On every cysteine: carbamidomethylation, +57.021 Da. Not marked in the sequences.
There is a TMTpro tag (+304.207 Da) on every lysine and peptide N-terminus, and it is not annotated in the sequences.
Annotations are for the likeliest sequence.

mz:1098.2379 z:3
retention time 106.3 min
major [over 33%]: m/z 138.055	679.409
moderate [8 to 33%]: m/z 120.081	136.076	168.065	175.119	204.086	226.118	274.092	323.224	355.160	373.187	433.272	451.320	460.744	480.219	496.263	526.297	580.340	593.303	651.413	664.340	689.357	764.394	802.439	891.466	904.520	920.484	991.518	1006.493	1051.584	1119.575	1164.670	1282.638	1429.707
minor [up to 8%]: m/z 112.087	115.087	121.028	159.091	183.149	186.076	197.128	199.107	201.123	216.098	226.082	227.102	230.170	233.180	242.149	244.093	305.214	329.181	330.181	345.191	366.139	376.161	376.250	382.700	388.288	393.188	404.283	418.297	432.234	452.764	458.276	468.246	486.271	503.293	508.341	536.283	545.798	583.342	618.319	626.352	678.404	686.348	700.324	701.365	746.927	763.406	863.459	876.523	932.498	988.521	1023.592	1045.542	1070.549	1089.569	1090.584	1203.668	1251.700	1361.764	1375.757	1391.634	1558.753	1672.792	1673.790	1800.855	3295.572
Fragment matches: y1 at 175.119 | y2 at 393.188 | y3 at 480.219 | y4 at 593.303 | y5 at 664.340 | y6 at 763.406 | y7 at 891.466 | y8 at 1006.493 | y9 at 1119.575 | y10 at 1282.638 | y11 at 1429.707 | y12 at 1558.753 | y13 at 1672.792 | y14 at 1800.855 | b1 at 433.272 | b2 at 580.340 | b3 at 679.409 | b5 at 904.520 | b6 at 1051.584 | b7 at 1164.670 | b8 at 1251.700 | y2-NH3 at 376.161 | a3 at 651.413 | a5 at 876.523 | a6 at 1023.592 | internal VP at 197.128 | internal IS at 201.123 | internal SQ at 216.098 | internal NE-H2O at 226.082 | internal PQ at 226.118 | internal QL at 242.149 | internal NE at 244.093 | internal ISQ at 329.181 | internal PQF at 373.187 | internal PQFI at 486.271 | internal PQFISQ at 701.365 | immonium R-NH3 at 112.087 | immonium F at 120.081 | immonium Y at 136.076 | immonium W at 159.091 | whole tag at 305.214 | y13 13C at 1673.790
Possible identities: {"QFVPQFISQLQNEFYLDQVALSW[Dioxidation]R": "high"}
PTMs: dioxidation on W23; Formula: C147[13C]7H227N35[15N]2O43; Bond coverage: 21 of 23; Organism: Homo sapiens

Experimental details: The sample was prepared from Homo sapiens. Protein cleavage by trypsin. For these measurements the instrument was Orbitrap Exploris 480 and fragmentation was done by HCD.